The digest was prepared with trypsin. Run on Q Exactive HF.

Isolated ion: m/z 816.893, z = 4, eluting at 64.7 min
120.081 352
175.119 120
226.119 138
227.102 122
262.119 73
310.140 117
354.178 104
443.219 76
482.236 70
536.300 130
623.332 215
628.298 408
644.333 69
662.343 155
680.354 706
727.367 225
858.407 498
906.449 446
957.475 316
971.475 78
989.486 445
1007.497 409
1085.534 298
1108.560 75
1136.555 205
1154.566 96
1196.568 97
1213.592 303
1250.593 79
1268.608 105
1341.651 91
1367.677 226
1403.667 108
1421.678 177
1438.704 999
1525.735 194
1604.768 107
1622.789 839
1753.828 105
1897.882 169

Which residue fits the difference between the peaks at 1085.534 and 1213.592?
That is a gap of 128.058, so it matches glutamine (Q) (residue mass 128.059).

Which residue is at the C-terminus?
R, arginine.

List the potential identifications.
{"[+304.2071]-SGSSGPETFNVGSMPSPQQQVMVGQMHR": "99%"}

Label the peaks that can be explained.
y12 1438.70
y14 1622.79
b5 680.35
y7 858.41
b7 906.45
b8-H2O 989.49
b8 1007.50
y5 628.30
imm(F) 120.08
y8 957.48
y10 1213.59
y9 1085.53
b11 1367.68
y6 727.37
b4 623.33
b9-H2O 1136.56
y13 1525.74
y12-NH3 1421.68
y17 1897.88
b5-H2O 662.34
int PQ 226.12
b3 536.30
int PE 227.10
y1 175.12
y14-H2O 1604.77
y15 1753.83
b10 1268.61
int PQQ 354.18
y10-NH3 1196.57
b9 1154.57
y11 1341.65
b10-H2O 1250.59
y3 443.22
int FN 262.12
int PQQQ 482.24

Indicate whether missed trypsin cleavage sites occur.
The peptide contains none.

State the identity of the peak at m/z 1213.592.
m/z 1213.592, ion y10, the last 10 residues (QQVMVGQMHR), charge 1+.

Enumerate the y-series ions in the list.
y1, y3, y5, y6, y7, y8, y9, y10, y11, y12, y13, y14, y15 and y17.